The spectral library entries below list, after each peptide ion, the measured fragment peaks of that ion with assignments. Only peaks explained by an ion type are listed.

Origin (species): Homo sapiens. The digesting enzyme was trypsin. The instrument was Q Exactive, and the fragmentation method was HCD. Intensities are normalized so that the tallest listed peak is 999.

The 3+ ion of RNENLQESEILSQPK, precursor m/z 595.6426
  (129.102) 128 = y1-H2O
  (147.113) 70 = y1
  (189.086) 54 = ES-CO internal
  (199.071) 146 = ES-H2O internal
  (217.083) 128 = ES internal
  (226.155) 78 = y2-H2O
  (242.150) 27 = LQ internal
  (244.165) 600 = y2
  (257.622) 27 = b4++
  (258.108) 62 = QE internal
  (271.150) 72 = b2
  (330.166) 66 = SEI internal
  (354.212) 107 = y3-H2O
  (372.228) 57 = y3
  (400.193) 143 = b3
  (459.256) 530 = y4
  (486.238) 77 = a4
  (497.211) 32 = b4-NH3
  (514.236) 999 = b4
  (572.341) 679 = y5
  (599.327) 319 = a5
  (627.319) 934 = b5
  (685.423) 498 = y6
  (727.383) 85 = a6
  (738.349) 55 = b6-NH3
  (755.379) 577 = b6
  (814.464) 237 = y7
  (867.396) 26 = b7-NH3
  (884.420) 395 = b7
  (901.497) 345 = y8
  (953.437) 75 = b8-H2O
  (971.449) 87 = b8
  (1012.526) 71 = y9-H2O
  (1030.543) 279 = y9
  (1072.495) 71 = a9
  (1082.484) 70 = b9-H2O
  (1083.471) 75 = b9-NH3
  (1100.491) 442 = b9
  (1140.588) 33 = y10-H2O
  (1141.565) 25 = y10-NH3
  (1213.572) 118 = b10
Chance of being right: 99%

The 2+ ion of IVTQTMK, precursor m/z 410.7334
  (72.081) 157 = imm. V
  (74.061) 27 = imm. T
  (84.045) 77 = imm. Q-NH3
  (84.081) 227 = imm. K-NH3
  (86.097) 999 = imm. L/I
  (101.071) 64 = imm. Q
  (101.108) 12 = imm. K
  (104.053) 13 = imm. M
  (129.102) 253 = y1-H2O
  (130.086) 50 = y1-NH3
  (147.112) 107 = y1
  (173.128) 146 = VT-CO internal
  (185.164) 410 = a2
  (201.123) 32 = VT internal
  (213.159) 93 = b2
  (230.113) 52 = TQ internal
  (278.152) 40 = y2
  (313.150) 24 = TQT-H2O internal
  (331.161) 47 = TQT internal
  (379.200) 89 = y3
  (507.258) 15 = y4
  (608.306) 387 = y5
  (689.360) 35 = y6-H2O
  (707.374) 111 = y6
Chance of being right: 99%

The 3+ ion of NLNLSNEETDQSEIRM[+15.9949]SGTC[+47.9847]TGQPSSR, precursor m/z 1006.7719
  (211.108) 29 = b2-NH3
  (228.134) 176 = b2
  (262.151) 44 = y2
  (314.181) 10 = a3
  (325.150) 21 = b3-NH3
  (342.177) 102 = b3
  (349.182) 26 = y3
  (428.224) 27 = y4-H2O
  (446.235) 999 = y4
  (455.260) 56 = b4
  (524.283) 12 = b5-H2O
  (542.292) 13 = b5
  (574.293) 49 = y5
  (614.291) 17 = y6-NH3
  (631.315) 265 = y6
  (732.362) 125 = y7
  (768.352) 17 = b7-NH3
  (883.356) 23 = y8
  (1130.498) 11 = b10
  (1743.803) 13 = b15
  (2117.949) 10 = b19-H2O
  (2135.940) 17 = b19
Chance of being right: 90%